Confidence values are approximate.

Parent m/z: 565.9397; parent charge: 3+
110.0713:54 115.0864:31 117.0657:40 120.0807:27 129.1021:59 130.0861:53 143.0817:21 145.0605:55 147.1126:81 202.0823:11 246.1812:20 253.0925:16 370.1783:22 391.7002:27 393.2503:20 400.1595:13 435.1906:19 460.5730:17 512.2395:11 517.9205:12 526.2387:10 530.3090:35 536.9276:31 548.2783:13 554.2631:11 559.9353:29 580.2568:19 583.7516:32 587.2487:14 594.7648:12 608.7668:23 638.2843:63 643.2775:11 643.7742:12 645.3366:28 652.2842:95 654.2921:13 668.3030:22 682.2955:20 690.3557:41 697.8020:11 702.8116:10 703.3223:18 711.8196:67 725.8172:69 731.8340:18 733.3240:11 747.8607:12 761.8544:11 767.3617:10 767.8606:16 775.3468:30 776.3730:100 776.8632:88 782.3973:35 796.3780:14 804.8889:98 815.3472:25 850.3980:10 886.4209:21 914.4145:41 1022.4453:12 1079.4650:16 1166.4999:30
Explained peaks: {"147.1126": "y1", "246.1812": "y2", "393.2503": "y3", "530.3090": "y4", "645.3366": "y5", "782.3973": "y6", "391.7002": "y6^2+", "690.3557": "y11^2+", "747.8607": "y12^2+", "776.3730": "y13^2+", "517.9205": "y13^3+", "804.8889": "y14^2+", "536.9276": "y14^3+", "145.0605": "b2", "202.0823": "b3", "587.2487": "b6", "815.3472": "b8", "914.4145": "b9", "526.2387": "b10^2+", "1166.4999": "b11", "583.7516": "b11^2+", "652.2842": "b12^2+", "725.8172": "b13^2+", "775.3468": "b14^2+", "129.1021": "y1-18", "130.0861": "y1-17", "767.8606": "y13-17^2+", "796.3780": "y14-17^2+", "643.2775": "b12-18^2+", "643.7742": "b12-17^2+", "117.0657": "a2", "886.4209": "a9", "559.9353": "parent-18^3+", "253.0925": "internal HD", "400.1595": "internal DHF", "580.2568": "internal PMVHD", "110.0713": "imm(H)", "120.0807": "imm(F)"}
Leading candidate: SGGDNRPMVHDHFVK
Reliability: almost certain, 99%
Other contenders: none in contention
PTMs: none
Monoisotopic mass: 1694.7947 Da
Error: +1.5 ppm
Intensity explained: 70%
Bonds covered: 12 of 14
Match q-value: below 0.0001
Source protein: Putative lipoprotein (Amuc_2001, B2UP41)
Location: 458-472
Organism: Akkermansia muciniphila
Observed mass: 1694.797 Da

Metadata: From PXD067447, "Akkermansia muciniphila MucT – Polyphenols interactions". Sample source (organism): Akkermansia muciniphila ATCC BAA-835. Conditions of this sample: strain: MucT (ATCC BAA-835); material: cells; medium: basal medium; treatment: vehicle control; time: 12 h. Proteolysis was carried out with trypsin. MS2 spectra: HCD, acquired on Orbitrap Exploris 480.